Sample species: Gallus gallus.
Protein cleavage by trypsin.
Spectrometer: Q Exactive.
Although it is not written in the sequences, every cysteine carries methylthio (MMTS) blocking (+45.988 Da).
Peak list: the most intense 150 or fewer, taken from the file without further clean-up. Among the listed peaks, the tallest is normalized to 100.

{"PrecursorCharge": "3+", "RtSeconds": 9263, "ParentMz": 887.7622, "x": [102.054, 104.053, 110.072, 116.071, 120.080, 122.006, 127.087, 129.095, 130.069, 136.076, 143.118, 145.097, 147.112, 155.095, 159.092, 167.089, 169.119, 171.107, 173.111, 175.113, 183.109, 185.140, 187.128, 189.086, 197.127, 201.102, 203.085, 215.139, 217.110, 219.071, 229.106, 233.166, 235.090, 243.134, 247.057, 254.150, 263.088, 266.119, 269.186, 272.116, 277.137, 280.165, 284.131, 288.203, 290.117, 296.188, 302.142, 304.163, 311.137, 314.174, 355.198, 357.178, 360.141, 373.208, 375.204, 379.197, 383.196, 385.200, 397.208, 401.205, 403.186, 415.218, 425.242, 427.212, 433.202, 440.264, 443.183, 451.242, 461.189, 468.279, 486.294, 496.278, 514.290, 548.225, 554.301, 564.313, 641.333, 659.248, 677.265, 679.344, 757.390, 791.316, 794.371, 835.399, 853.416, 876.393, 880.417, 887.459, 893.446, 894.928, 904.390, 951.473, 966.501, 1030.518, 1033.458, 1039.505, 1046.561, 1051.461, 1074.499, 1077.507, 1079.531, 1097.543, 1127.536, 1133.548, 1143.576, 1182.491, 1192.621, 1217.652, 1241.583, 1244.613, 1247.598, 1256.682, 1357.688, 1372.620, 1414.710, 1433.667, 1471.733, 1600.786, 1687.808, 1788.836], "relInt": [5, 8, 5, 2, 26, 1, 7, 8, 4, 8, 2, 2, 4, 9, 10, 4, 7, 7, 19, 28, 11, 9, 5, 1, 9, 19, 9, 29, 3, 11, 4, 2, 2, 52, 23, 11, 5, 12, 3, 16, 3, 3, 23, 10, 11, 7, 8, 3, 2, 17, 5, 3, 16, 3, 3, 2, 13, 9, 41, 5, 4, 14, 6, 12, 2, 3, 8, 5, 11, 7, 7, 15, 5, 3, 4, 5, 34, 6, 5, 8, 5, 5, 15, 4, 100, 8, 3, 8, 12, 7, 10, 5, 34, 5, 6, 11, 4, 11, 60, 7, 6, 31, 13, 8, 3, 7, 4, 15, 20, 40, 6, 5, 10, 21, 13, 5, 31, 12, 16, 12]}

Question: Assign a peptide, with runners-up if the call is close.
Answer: LEATVPCLTSEGGLFMLPDSHELR (high, 99%)

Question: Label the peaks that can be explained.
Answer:
m/z 102.05: immonium E
m/z 104.05: immonium M
m/z 110.07: immonium H
m/z 120.08: immonium F
m/z 189.09: internal TS
m/z 197.13: internal VP
m/z 215.14: a2
m/z 243.13: b2
m/z 247.06: internal PC
m/z 263.09: internal CL
m/z 288.20: y2
m/z 314.17: b3
m/z 357.18: internal EGGL
m/z 360.14: internal PCL
m/z 375.20: internal GGLF
m/z 397.21: b4-H2O
m/z 401.21: internal EATV
m/z 415.22: b4
m/z 427.21: y7++
m/z 461.19: internal PCLT
m/z 486.29: a5
m/z 496.28: b5-H2O
m/z 514.29: b5
m/z 554.30: y4
m/z 641.33: y5
m/z 677.27: internal PCLTSE
m/z 679.34: y11++
m/z 835.40: y7-H2O
m/z 853.42: y7
m/z 894.93: y16++
m/z 951.47: y17++
m/z 966.50: y8
m/z 1074.50: y19++
m/z 1079.53: y9-H2O
m/z 1097.54: y9
m/z 1244.61: y10
m/z 1357.69: y11
m/z 1414.71: y12
m/z 1471.73: y13
m/z 1600.79: y14
m/z 1687.81: y15
m/z 1788.84: y16

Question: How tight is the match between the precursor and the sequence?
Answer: Calculated m/z 887.7622 implies an error of 0.0 ppm.

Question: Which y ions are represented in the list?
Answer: y2, y4, y5, y7, y8, y9, y10, y11, y12, y13, y14, y15, y16, y17 and y19.